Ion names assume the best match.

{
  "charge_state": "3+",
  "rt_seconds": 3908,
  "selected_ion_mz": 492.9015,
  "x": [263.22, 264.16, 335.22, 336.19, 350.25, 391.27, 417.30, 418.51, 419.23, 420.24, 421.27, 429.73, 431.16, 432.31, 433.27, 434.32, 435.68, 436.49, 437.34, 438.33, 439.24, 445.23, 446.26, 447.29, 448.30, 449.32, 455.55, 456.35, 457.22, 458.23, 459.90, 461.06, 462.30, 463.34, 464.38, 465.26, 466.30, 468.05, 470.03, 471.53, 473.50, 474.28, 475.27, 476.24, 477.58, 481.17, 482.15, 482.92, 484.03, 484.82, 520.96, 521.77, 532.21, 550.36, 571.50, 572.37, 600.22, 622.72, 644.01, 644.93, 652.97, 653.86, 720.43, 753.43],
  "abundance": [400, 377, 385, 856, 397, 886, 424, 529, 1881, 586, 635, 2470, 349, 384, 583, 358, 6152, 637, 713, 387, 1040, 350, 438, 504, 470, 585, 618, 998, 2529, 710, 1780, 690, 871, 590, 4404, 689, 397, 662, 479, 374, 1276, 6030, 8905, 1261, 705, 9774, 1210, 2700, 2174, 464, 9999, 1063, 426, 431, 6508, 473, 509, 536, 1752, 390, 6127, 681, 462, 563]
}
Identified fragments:
600.22: y5
464.38: y8 2+ +NNV
520.96: y9 2+ +L
571.50: y10 2+ +T
652.97: y11 2+ +Y
435.68: y11 3+
474.28: y12 3+ +D
336.19: b3 +GDY
550.36: b5 +TL
439.24: b8 2+ +NNV
644.01: y11-H2O 2+
419.23: b4-H2O
420.24: b4-H2O M+1
What it could be:
* GDYTLNNVHAC[Propionamide]AK (confidence 70%)
Neutral mass: 1475.683 Da

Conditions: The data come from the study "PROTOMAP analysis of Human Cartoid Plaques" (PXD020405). This sample is of Homo sapiens origin. Sample conditions: material: carotid atherosclerotic plaque tissue; clinical group: carotid atherosclerosis; method: SDS-PAGE in-gel tryptic digest, label-free LC-MS/MS; fraction: gel band 9. The proteins were cleaved with trypsin. The spectra were recorded with CID fragmentation. MS2 resolution: low (0.5 m/z tolerance).